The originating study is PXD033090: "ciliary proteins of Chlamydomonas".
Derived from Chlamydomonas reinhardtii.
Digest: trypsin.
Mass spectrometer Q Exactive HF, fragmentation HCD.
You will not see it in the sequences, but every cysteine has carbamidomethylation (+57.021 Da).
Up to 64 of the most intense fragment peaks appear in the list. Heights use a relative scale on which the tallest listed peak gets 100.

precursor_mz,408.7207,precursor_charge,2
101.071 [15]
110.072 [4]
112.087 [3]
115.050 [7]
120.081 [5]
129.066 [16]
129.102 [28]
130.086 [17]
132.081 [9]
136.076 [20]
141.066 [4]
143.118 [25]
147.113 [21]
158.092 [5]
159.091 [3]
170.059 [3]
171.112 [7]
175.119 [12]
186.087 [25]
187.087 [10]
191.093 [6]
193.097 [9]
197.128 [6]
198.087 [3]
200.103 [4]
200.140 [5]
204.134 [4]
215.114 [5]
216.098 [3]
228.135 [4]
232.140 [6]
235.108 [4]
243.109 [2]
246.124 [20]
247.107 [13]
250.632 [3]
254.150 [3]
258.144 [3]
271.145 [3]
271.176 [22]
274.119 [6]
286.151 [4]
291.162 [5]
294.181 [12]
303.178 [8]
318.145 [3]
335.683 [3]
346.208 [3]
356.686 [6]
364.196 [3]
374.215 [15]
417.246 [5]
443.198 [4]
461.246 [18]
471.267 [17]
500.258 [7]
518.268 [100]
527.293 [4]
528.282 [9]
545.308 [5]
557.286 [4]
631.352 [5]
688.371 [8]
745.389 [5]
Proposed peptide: QGLGSAAGR
Estimated probability: 99%
Mods: none
Chemical formula: C32H57N13O12
Error: +2.3 ppm
Cleavages seen: 8 of 8
Source protein: Uncharacterized protein (CHLRE_04g212550v5, A0A2K3DTY8)
Location: 205-213
Species: Chlamydomonas reinhardtii
Neutral mass: 815.427 Da
Cleavage: one end was not made by the enzyme
Residues whose order the peaks leave open: none
Fragment assignments: {"101.071": "a1", "112.087": "imm(R-NH3)", "129.066": "internal AG", "143.118": "internal GL-CO", "158.092": "a2", "171.112": "internal GL", "175.119": "y1", "186.087": "b2", "198.087": "internal GSA-H2O", "200.103": "internal AAG", "215.114": "y2-NH3", "216.098": "internal GSA", "228.135": "internal GLG", "232.140": "y2", "250.632": "y6-H2O(2+)", "258.144": "internal LGS", "271.176": "a3", "286.151": "y3-NH3", "303.178": "y3", "335.683": "y8-H2O(2+)", "374.215": "y4", "461.246": "y5", "500.258": "y6-H2O", "518.268": "y6", "631.352": "y7", "688.371": "y8"}